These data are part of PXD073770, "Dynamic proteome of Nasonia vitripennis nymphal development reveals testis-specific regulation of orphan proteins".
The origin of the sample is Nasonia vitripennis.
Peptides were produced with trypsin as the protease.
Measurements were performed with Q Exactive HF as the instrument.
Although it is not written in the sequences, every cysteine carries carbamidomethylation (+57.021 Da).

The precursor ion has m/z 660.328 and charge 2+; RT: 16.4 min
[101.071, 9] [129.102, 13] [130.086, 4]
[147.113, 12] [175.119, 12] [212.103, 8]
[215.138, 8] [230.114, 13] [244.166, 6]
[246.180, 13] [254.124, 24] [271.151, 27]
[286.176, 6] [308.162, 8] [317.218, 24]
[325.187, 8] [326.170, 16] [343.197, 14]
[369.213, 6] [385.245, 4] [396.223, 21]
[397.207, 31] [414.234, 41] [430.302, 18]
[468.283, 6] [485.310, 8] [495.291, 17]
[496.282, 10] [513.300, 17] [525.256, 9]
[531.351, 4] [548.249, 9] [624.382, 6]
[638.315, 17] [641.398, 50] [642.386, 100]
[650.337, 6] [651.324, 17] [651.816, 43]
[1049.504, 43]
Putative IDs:
#1 NRPSLTCGTTGR [0.60]
Ions assigned: 1049.504 [y10+] | 651.816 [precursor-NH3++] | 271.151 [b2+] | 254.124 [b2-NH3+] | 651.324 [precursor-H2O++] | 175.119 [y1+] | 525.256 [y10++]